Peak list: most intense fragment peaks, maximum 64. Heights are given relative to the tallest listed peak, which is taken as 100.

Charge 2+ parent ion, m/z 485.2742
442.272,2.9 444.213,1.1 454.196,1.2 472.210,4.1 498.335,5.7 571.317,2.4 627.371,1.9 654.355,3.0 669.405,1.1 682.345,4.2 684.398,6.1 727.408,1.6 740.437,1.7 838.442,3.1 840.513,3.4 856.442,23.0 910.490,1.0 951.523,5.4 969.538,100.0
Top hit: ERGEPIRL, 99%
Formula: C41H72N14O13
Calculated monoisotopic mass: 968.5403 Da
Share of listed intensity explained: 75%
Bonds covered: 5 of 7
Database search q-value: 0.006
Protein match: Pre-mRNA-splicing factor 18 (PRPF18, Q99633)
Protein's organism: Homo sapiens
Observed mass: 968.534 Da
Order taken from the database: E1-R2, P5-I6
Interpreted peaks: 498.335: y4 | 627.371: y5 | 684.398: y6 | 472.210: b4 | 682.345: b6 | 838.442: b7 | 454.196: b4-H2O | 444.213: a4 | 654.355: a6 | 969.538: prec

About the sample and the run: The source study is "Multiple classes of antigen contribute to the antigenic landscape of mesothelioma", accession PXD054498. Species: Homo sapiens. No protease digestion was performed before the peptides were measured. Which instrument? Bruker Daltonics timsTOF series.